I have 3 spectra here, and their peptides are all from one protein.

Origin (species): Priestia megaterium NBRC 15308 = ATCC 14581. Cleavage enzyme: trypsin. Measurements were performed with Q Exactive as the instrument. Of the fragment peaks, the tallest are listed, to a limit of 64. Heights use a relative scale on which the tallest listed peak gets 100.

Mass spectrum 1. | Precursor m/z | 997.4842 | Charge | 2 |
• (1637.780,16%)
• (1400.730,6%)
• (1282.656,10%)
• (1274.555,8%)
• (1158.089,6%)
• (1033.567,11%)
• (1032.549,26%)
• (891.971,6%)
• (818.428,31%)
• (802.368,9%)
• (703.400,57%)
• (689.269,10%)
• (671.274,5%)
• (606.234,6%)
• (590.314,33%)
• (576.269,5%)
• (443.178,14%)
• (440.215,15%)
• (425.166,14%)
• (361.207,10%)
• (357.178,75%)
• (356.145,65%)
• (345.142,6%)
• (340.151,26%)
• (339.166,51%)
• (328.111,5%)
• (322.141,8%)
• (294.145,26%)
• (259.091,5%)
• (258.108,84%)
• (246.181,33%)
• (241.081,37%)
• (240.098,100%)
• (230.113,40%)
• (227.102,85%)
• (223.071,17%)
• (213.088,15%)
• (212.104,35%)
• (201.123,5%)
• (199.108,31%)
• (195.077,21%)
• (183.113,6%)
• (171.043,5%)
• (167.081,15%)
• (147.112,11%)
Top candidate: QEVPEESYTIDLGTADVK
Est. probability: 0.99
Annotated peaks: y1 = 147.112, y2 = 246.181, y3 = 361.207, y6 = 590.314, y7 = 703.400, y8 = 818.428, y10 = 1032.549, y12 = 1282.656, y15 = 1637.780, b2 = 258.108, b3 = 357.178, b2-H2O = 240.098, b2-NH3 = 241.081, b3-H2O = 339.166, b3-NH3 = 340.151, b11-NH3 = 1274.555, a2 = 230.113, internal PE-CO = 199.108, internal PE = 227.102, internal EE = 259.091, internal GTAD = 345.142, internal PEE = 356.145, internal PEES = 443.178

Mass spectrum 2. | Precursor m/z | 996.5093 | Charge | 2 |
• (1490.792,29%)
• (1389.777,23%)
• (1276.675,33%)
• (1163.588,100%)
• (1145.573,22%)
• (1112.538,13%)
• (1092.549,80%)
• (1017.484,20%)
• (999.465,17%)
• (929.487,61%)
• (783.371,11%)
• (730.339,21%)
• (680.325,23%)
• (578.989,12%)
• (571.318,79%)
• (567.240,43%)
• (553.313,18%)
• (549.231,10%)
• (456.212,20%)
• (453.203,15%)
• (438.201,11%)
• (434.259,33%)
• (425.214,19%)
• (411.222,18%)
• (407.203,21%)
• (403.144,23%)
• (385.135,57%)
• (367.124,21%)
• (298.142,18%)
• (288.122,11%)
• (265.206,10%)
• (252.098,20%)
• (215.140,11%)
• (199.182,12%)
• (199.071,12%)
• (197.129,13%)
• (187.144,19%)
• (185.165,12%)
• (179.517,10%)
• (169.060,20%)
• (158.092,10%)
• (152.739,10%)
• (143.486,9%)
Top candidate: EGTDVTLIAYGAMVHSSLK
Est. probability: 0.99
Annotated peaks: y4 = 434.259, y5 = 571.318, y9 = 929.487, y10 = 1092.549, y11 = 1163.588, y12 = 1276.675, y13 = 1389.777, y14 = 1490.792, b3 = 288.122, b4 = 403.144, y5-H2O = 553.313, y11-H2O = 1145.573, b2-H2O = 169.060, b4-H2O = 385.135, internal TL-CO = 187.144, internal TL-H2O = 197.129, internal TL = 215.140, internal HSSL = 425.214

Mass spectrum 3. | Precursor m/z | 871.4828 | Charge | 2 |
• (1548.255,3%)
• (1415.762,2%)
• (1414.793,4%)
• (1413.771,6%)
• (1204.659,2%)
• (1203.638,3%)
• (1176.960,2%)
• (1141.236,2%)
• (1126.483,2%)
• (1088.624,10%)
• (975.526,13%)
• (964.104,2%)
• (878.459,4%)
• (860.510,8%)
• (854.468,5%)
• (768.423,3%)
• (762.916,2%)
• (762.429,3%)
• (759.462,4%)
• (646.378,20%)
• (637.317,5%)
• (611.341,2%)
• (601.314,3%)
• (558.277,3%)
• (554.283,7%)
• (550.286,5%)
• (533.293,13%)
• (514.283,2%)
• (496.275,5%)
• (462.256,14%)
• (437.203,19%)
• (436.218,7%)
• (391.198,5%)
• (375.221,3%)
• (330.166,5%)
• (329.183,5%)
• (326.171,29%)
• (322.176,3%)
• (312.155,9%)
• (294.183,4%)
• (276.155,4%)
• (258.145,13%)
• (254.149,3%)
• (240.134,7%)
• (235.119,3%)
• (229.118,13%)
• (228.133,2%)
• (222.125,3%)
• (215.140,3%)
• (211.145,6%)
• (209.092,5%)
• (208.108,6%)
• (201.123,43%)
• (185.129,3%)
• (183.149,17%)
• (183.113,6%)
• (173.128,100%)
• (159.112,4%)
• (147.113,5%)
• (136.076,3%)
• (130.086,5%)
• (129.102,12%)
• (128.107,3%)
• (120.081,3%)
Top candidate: TVQPLDIDTILASVEK
Est. probability: 0.99
Annotated peaks: y1 = 147.113, y2 = 276.155, y3 = 375.221, y4 = 462.256, y5 = 533.293, y6 = 646.378, y7 = 759.462, y8 = 860.510, y10 = 1088.624, y11 = 1203.638, y13 = 1413.771, b2 = 201.123, b3 = 329.183, y1-H2O = 129.102, y1-NH3 = 130.086, y2-H2O = 258.145, y14-NH3++ = 762.916, b2-H2O = 183.113, b3-NH3 = 312.155, b6-NH3 = 637.317, a2 = 173.128, internal PL-CO = 183.149, internal LA = 185.129, internal PL = 211.145, internal TI = 215.140, internal VQ = 228.133, internal LD = 229.118, internal PLD = 326.171, internal IDT = 330.166, internal PLDID = 554.283

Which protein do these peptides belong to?
Pyruvate dehydrogenase E1 component subunit beta (pdhB, A0A0B6ARG6).

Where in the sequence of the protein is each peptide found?
QEVPEESYTIDLGTADVK (182-199), EGTDVTLIAYGAMVHSSLK (201-219), TVQPLDIDTILASVEK (238-253).

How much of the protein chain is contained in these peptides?
Covered: 53 of 325 residues = 16%.